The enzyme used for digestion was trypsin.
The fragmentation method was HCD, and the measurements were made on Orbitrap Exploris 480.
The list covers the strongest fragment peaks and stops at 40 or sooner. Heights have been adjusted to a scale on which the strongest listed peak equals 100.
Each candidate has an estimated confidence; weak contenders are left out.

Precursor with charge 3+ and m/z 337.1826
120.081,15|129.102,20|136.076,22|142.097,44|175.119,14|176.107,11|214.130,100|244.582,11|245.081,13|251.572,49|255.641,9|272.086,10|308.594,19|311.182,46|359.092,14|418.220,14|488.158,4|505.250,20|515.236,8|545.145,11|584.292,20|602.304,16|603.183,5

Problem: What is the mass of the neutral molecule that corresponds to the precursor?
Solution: It comes to 1008.526 Da, via (m/z − 1.00728) × 3.

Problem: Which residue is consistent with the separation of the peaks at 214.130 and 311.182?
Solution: The difference is 97.052, which corresponds to proline (P), residue mass 97.053.

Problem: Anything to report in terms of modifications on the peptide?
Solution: No reportable modification.

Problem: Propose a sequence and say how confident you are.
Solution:
1. RGPPPSWGR, probability 0.99

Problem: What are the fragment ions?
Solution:
m/z 175.119: y1
m/z 214.130: b2
m/z 311.182: b3
m/z 418.220: y3
m/z 505.250: y4
m/z 584.292: y5-H2O
m/z 602.304: y5

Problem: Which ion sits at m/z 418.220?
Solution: The peak at m/z 418.220 is y3: the last 3 residues (WGR), charge 1+.

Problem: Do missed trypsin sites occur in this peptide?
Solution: Number missed: 1, directly after R1.

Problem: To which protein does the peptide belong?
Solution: Serine/arginine-rich splicing factor 3 (SRSF3, P84103), residues 90 to 98.

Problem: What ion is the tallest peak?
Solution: m/z 214.130, ion b2, the first 2 residues (RG), charge 1+.